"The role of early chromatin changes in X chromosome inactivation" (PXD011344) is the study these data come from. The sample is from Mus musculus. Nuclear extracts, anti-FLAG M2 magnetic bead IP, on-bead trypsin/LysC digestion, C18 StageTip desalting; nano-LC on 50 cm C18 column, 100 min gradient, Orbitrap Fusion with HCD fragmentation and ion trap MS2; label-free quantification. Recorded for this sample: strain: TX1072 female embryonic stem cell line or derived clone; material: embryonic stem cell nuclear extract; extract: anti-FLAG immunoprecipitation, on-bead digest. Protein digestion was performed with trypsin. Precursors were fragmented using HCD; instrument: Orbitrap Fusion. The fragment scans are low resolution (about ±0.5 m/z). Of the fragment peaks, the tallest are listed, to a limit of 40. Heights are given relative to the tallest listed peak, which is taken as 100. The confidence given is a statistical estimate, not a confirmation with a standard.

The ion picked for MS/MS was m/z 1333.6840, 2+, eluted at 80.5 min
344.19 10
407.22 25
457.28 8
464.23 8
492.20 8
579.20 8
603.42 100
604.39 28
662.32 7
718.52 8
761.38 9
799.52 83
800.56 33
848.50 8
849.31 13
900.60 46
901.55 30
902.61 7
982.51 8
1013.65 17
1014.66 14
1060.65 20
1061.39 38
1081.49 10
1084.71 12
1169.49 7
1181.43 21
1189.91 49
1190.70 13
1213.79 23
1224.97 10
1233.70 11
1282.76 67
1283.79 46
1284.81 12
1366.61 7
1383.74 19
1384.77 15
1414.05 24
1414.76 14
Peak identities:
- 407.22: y3
- 603.42: y5
- 604.39: y5 isotope
- 761.38: b8-H2O
- 799.52: y7
- 800.56: y7 isotope
- 900.60: y8
- 901.55: y8 isotope
- 1013.65: y9
- 1081.49: b11
- 1084.71: y10
- 1189.91: y23++
- 1233.70: y24++
- 1282.76: y12
- 1283.79: y12 isotope
- 1366.61: b14-H2O
- 1383.74: y13
- 1384.77: y13 isotope
Proposed peptides:
1. VTSPSSGYSSQSN[+0.9840]TPTALTPVPVFLK [about even, 50%]
2. VTSPSSGYSSQ[+0.9840]SNTPTALTPVPVFLK [less likely, 25%]